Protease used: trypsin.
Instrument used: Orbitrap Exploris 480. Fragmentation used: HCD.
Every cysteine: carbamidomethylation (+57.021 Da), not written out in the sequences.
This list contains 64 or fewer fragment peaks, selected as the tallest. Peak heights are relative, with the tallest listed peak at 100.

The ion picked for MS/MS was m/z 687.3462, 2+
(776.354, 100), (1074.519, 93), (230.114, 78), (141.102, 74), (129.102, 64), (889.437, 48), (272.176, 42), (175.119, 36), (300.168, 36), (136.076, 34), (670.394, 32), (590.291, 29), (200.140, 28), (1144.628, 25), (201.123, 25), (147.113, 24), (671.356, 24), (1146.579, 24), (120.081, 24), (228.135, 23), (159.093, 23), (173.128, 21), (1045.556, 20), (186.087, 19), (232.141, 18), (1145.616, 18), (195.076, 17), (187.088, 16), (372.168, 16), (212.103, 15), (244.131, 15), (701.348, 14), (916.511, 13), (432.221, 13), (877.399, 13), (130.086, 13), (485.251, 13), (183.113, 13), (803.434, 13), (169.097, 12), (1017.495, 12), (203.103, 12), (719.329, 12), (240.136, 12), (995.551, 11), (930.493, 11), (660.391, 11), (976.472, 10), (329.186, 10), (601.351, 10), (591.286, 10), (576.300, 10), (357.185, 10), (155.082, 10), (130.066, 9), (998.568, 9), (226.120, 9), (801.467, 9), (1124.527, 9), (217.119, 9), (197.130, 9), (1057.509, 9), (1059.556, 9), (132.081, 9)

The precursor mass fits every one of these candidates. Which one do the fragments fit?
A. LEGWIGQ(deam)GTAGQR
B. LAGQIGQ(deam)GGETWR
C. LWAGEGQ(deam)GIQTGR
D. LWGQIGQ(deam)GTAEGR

Which one? D, LWGQIGQ(deam)GTAEGR.

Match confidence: 99%
Fragment assignments: {"159.09": "imm. W", "175.12": "y1", "212.10": "internal GTA-H2O", "230.11": "internal GTA", "232.14": "y2", "272.18": "a2", "300.17": "b2", "372.17": "internal WGQ", "432.22": "y4", "485.25": "b4", "590.29": "y6", "719.33": "y7", "776.35": "y8", "889.44": "y9", "1017.50": "y10", "1074.52": "y11"}